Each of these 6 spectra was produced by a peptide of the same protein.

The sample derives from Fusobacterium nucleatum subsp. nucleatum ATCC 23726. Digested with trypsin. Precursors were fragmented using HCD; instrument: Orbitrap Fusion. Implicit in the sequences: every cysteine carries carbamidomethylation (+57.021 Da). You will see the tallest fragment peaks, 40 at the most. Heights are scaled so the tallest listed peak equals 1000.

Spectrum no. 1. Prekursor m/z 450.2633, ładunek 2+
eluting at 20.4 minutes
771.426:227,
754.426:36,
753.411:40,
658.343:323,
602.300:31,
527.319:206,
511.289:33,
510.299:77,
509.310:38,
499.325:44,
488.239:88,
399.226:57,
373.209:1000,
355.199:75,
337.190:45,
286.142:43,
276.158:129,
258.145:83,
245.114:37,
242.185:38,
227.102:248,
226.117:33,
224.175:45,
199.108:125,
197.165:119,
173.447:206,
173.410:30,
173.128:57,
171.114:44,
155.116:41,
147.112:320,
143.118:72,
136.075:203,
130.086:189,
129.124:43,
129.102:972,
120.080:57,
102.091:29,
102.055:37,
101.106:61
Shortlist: {"KLGLDPEK": 0.99}
Assigned peaks:
771.426:227 "y7",
754.426:36 "?",
753.411:40 "b7",
658.343:323 "y6",
602.300:31 "?",
527.319:206 "b5",
511.289:33 "?",
510.299:77 "b5-NH3",
509.310:38 "b5-H2O",
499.325:44 "a5",
488.239:88 "y4",
399.226:57 "int(LGLD)",
373.209:1000 "y3",
355.199:75 "y3-H2O",
337.190:45 "?",
286.142:43 "int(GLD)",
276.158:129 "y2",
258.145:83 "y2-H2O",
245.114:37 "?",
242.185:38 "b2",
227.102:248 "int(PE)",
226.117:33 "?",
224.175:45 "b2-H2O",
199.108:125 "int(PE-CO)",
197.165:119 "?",
173.447:206 "?",
173.410:30 "?",
173.128:57 "?",
171.114:44 "int(LG)",
155.116:41 "?",
147.112:320 "y1",
143.118:72 "int(LG-CO)",
136.075:203 "?",
130.086:189 "y1-NH3",
129.124:43 "?",
129.102:972 "y1-H2O",
120.080:57 "?",
102.091:29 "?",
102.055:37 "imm. E",
101.106:61 "a1"

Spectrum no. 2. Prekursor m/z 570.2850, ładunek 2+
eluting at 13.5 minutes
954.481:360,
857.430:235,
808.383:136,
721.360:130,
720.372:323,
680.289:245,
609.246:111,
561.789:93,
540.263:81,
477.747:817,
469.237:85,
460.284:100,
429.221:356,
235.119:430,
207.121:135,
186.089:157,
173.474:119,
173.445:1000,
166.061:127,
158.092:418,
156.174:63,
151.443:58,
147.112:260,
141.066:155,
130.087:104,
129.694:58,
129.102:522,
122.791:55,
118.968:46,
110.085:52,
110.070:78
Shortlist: {"NAPHMENAKK": 0.99}
Assigned peaks:
954.481:360 "y8",
857.430:235 "y7",
808.383:136 "?",
721.360:130 "?",
720.372:323 "y6",
680.289:245 "b6",
609.246:111 "int(PHMEN)",
561.789:93 "?",
540.263:81 "?",
477.747:817 "y8^2+",
469.237:85 "y8-NH3^2+",
460.284:100 "y4",
429.221:356 "y7^2+",
235.119:430 "int(PH)",
207.121:135 "?",
186.089:157 "b2",
173.474:119 "?",
173.445:1000 "?",
166.061:127 "?",
158.092:418 "a2",
156.174:63 "?",
151.443:58 "?",
147.112:260 "y1",
141.066:155 "?",
130.087:104 "y1-NH3",
129.694:58 "?",
129.102:522 "y1-H2O",
122.791:55 "?",
118.968:46 "?",
110.085:52 "?",
110.070:78 "imm. H"

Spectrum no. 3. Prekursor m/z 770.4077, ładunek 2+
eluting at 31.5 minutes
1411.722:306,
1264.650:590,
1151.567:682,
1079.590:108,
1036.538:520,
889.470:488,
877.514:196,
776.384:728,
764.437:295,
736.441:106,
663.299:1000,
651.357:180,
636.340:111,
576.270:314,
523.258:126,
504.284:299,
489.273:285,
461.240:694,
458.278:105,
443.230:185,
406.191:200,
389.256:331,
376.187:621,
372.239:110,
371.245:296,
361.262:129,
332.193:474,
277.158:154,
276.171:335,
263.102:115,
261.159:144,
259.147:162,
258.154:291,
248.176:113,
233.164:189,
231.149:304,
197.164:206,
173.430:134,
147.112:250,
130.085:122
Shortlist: {"KFIDFLISDEGQK": 0.99}
Assigned peaks:
1411.722:306 "y12",
1264.650:590 "y11",
1151.567:682 "y10",
1079.590:108 "b9",
1036.538:520 "y9",
889.470:488 "y8",
877.514:196 "b7",
776.384:728 "y7",
764.437:295 "b6",
736.441:106 "a6",
663.299:1000 "y6",
651.357:180 "b5",
636.340:111 "?",
576.270:314 "y5",
523.258:126 "int(FIDF)",
504.284:299 "b4",
489.273:285 "int(IDFL)",
461.240:694 "y4",
458.278:105 "?",
443.230:185 "y4-H2O",
406.191:200 "?",
389.256:331 "b3",
376.187:621 "int(FID)",
372.239:110 "?",
371.245:296 "b3-H2O",
361.262:129 "a3",
332.193:474 "y3",
277.158:154 "?",
276.171:335 "b2",
263.102:115 "int(DF)",
261.159:144 "int(FI)",
259.147:162 "b2-NH3",
258.154:291 "?",
248.176:113 "a2",
233.164:189 "int(FI-CO)",
231.149:304 "?",
197.164:206 "?",
173.430:134 "?",
147.112:250 "y1",
130.085:122 "y1-NH3"

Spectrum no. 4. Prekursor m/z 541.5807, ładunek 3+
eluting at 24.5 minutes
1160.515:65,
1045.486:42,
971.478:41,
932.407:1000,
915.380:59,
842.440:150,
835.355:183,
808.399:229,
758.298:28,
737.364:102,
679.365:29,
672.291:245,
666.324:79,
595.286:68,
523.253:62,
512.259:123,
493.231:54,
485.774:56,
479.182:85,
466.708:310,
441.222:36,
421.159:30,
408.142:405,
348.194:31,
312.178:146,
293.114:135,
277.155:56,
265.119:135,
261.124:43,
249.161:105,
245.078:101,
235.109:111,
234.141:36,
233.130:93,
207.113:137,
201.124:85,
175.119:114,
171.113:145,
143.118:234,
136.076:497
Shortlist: {"VAYEDIPYCAEHR": 0.99}
Assigned peaks:
1160.515:65 "y9",
1045.486:42 "y8",
971.478:41 "?",
932.407:1000 "y7",
915.380:59 "y7-NH3",
842.440:150 "?",
835.355:183 "y6",
808.399:229 "?",
758.298:28 "int(PYCAEH)",
737.364:102 "?",
679.365:29 "?",
672.291:245 "y5",
666.324:79 "?",
595.286:68 "?",
523.253:62 "y8^2+",
512.259:123 "y4",
493.231:54 "?",
485.774:56 "?",
479.182:85 "int(AYED)",
466.708:310 "y7^2+",
441.222:36 "y3",
421.159:30 "int(PYC)",
408.142:405 "int(YED)",
348.194:31 "?",
312.178:146 "y2",
293.114:135 "int(YE)",
277.155:56 "?",
265.119:135 "int(YE-CO)",
261.124:43 "int(PY)",
249.161:105 "?",
245.078:101 "int(ED)",
235.109:111 "int(AY)",
234.141:36 "?",
233.130:93 "int(PY-CO)",
207.113:137 "int(AY-CO)",
201.124:85 "?",
175.119:114 "y1",
171.113:145 "b2",
143.118:234 "a2",
136.076:497 "imm. Y"

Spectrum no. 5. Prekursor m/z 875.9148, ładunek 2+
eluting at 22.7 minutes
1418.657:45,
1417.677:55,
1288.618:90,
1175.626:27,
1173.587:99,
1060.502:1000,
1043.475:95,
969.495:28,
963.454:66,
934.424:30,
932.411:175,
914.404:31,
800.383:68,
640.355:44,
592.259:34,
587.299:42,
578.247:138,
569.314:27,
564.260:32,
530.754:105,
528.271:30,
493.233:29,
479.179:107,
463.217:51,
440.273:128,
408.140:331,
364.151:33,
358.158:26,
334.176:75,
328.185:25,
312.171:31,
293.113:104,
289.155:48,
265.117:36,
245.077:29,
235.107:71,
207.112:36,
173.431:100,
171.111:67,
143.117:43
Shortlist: {"VAYEDIPYCAEHRK": 0.99}
Assigned peaks:
1418.657:45 "?",
1417.677:55 "y11",
1288.618:90 "y10",
1175.626:27 "?",
1173.587:99 "y9",
1060.502:1000 "y8",
1043.475:95 "y8-NH3",
969.495:28 "?",
963.454:66 "y7",
934.424:30 "?",
932.411:175 "?",
914.404:31 "?",
800.383:68 "y6",
640.355:44 "y5",
592.259:34 "?",
587.299:42 "y9^2+",
578.247:138 "b5",
569.314:27 "y4",
564.260:32 "?",
530.754:105 "y8^2+",
528.271:30 "?",
493.233:29 "?",
479.179:107 "int(AYED)",
463.217:51 "b4",
440.273:128 "y3",
408.140:331 "int(YED)",
364.151:33 "int(AYE)",
358.158:26 "?",
334.176:75 "b3",
328.185:25 "?",
312.171:31 "?",
293.113:104 "int(YE)",
289.155:48 "?",
265.117:36 "int(YE-CO)",
245.077:29 "int(ED)",
235.107:71 "int(AY)",
207.112:36 "int(AY-CO)",
173.431:100 "?",
171.111:67 "b2",
143.117:43 "a2"

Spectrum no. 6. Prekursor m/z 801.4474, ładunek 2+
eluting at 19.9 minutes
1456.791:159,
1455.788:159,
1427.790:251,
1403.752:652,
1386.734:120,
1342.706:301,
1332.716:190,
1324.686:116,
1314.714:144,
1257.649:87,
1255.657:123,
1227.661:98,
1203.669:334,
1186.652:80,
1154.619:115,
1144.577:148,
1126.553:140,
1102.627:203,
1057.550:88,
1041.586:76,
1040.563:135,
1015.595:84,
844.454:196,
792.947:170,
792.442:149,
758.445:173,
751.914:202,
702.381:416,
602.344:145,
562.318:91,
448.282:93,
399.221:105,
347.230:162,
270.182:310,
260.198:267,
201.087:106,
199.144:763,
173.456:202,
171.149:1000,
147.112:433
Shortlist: {"VVAETSTRPVNTSIK": 0.99}
Assigned peaks:
1456.791:159 "b14 M+1",
1455.788:159 "b14",
1427.790:251 "a14",
1403.752:652 "y13",
1386.734:120 "y13-NH3",
1342.706:301 "b13",
1332.716:190 "y12",
1324.686:116 "b13-H2O",
1314.714:144 "y12-H2O",
1257.649:87 "?",
1255.657:123 "b12",
1227.661:98 "?",
1203.669:334 "y11",
1186.652:80 "y11-NH3",
1154.619:115 "b11",
1144.577:148 "?",
1126.553:140 "?",
1102.627:203 "y10",
1057.550:88 "?",
1041.586:76 "?",
1040.563:135 "b10",
1015.595:84 "y9",
844.454:196 "b8",
792.947:170 "parent-NH3^2+",
792.442:149 "parent-H2O^2+",
758.445:173 "y7",
751.914:202 "y14^2+",
702.381:416 "y13^2+",
602.344:145 "y11^2+",
562.318:91 "y5",
448.282:93 "y4",
399.221:105 "b4",
347.230:162 "y3",
270.182:310 "b3",
260.198:267 "y2",
201.087:106 "int(AE)",
199.144:763 "b2",
173.456:202 "?",
171.149:1000 "a2",
147.112:433 "y1"

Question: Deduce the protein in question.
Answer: ABC transporter, solute-binding protein (HMPREF0397_0709, D5RBX4).

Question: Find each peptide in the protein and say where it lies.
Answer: KLGLDPEK (150-157), NAPHMENAKK (277-286), KFIDFLISDEGQK (286-298), VVAETSTRPVNTSIK (299-313), VAYEDIPYCAEHR (327-339), VAYEDIPYCAEHRK (327-340).

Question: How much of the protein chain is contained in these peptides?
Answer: Residue count: 59 covered of 352 total (17%).